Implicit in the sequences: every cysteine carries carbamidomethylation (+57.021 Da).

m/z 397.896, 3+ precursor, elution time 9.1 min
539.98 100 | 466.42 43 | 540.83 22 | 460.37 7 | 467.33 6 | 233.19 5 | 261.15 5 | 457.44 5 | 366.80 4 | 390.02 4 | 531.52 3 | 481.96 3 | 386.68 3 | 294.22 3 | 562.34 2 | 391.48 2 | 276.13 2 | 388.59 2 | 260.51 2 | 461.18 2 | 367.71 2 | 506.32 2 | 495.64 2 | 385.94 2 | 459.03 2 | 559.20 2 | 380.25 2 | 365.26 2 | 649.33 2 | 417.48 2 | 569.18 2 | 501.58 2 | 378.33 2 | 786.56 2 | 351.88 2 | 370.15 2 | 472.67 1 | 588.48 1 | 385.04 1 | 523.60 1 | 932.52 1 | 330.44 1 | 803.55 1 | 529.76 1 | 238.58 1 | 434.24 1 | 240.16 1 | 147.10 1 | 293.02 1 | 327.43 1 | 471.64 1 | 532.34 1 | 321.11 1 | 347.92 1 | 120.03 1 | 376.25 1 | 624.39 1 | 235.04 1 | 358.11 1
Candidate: IFKSQGAALEK
Est. probability: 0.99
Mods: none; Intensity explained: 62%; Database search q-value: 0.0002; Source protein: Malate dehydrogenase, cytoplasmic (Mdh1, O88989); Taxon: Rattus norvegicus; Observed mass: 1190.666 Da; Residues whose order the peaks leave open: K3-A7, A8-L9, E10-K11
Peak annotations:
539.98 100 = y10^2 | 466.42 43 = y9^2 | 540.83 22 = unassigned | 460.37 7 = y4 | 467.33 6 = unassigned | 233.19 5 = a2 | 261.15 5 = b2 | 457.44 5 = y9-18^2 | 366.80 4 = b7^2 | 390.02 4 = unassigned | 531.52 3 = unassigned | 481.96 3 = unassigned | 386.68 3 = unassigned | 294.22 3 = unassigned | 562.34 2 = unassigned | 391.48 2 = unassigned | 276.13 2 = y2 | 388.59 2 = unassigned | 260.51 2 = unassigned | 461.18 2 = y4 isotope | 367.71 2 = unassigned | 506.32 2 = unassigned | 495.64 2 = unassigned | 385.94 2 = unassigned | 459.03 2 = unassigned | 559.20 2 = unassigned | 380.25 2 = unassigned | 365.26 2 = unassigned | 649.33 2 = unassigned | 417.48 2 = unassigned | 569.18 2 = unassigned | 501.58 2 = unassigned | 378.33 2 = unassigned | 786.56 2 = unassigned | 351.88 2 = unassigned | 370.15 2 = unassigned | 472.67 1 = unassigned | 588.48 1 = unassigned | 385.04 1 = unassigned | 523.60 1 = unassigned | 932.52 1 = unassigned | 330.44 1 = unassigned | 803.55 1 = unassigned | 529.76 1 = unassigned | 238.58 1 = unassigned | 434.24 1 = unassigned | 240.16 1 = unassigned | 147.10 1 = unassigned | 293.02 1 = unassigned | 327.43 1 = unassigned | 471.64 1 = unassigned | 532.34 1 = unassigned | 321.11 1 = unassigned | 347.92 1 = unassigned | 120.03 1 = unassigned | 376.25 1 = unassigned | 624.39 1 = unassigned | 235.04 1 = unassigned | 358.11 1 = unassigned

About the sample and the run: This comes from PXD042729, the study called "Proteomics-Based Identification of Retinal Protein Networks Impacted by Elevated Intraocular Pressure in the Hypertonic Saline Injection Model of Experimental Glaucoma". organism=Rattus norvegicus. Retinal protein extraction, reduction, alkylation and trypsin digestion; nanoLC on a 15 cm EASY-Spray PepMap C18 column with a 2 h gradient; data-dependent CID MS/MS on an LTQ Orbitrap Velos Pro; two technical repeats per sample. Sample details: strain: Brown Norway; material: retina. The proteins underwent trypsin digestion. Mass spectrometer: LTQ Orbitrap Velos. Low-resolution MS/MS; allow 0.5 m/z on fragment masses.